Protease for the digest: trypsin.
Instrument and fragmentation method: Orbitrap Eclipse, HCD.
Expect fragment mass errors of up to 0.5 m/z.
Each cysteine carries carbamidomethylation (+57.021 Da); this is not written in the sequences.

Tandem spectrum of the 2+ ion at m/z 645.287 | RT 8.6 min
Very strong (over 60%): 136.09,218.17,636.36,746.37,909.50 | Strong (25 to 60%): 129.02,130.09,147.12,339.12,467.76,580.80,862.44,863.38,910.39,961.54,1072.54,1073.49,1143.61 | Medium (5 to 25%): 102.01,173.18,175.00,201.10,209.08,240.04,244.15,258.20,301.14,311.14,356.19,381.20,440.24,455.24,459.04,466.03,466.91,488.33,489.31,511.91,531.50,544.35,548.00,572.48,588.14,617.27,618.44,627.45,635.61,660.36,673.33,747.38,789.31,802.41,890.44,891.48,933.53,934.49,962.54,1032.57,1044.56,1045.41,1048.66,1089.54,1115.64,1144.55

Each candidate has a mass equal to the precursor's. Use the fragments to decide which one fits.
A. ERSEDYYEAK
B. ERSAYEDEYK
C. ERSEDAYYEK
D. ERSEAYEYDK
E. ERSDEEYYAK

It's E: ERSDEEYYAK. Totals of matched b and y ions: 9 for A, 5 for B, 7 for C, 5 for D and 16 for E.

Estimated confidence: 99%
Fragment annotation: a1+ 102.01 | y1-H2O+ 129.02 | imm Y 136.09 | y1+ 147.12 | y2-NH3+ 201.10 | y2+ 218.17 | a2+ 258.20 | b3-NH3+ 356.19 | y3+ 381.20 | b4+ 488.33 | y4+ 544.35 | y9++ 580.80 | b5+ 617.27 | precursor-H2O++ 636.36 | y5+ 673.33 | b6+ 746.37 | b6+ isotope 747.38 | y6+ 802.41 | b7+ 909.50 | b7+ isotope 910.39 | b8+ 1072.54 | b8+ isotope 1073.49 | b9+ 1143.61 | b9+ isotope 1144.55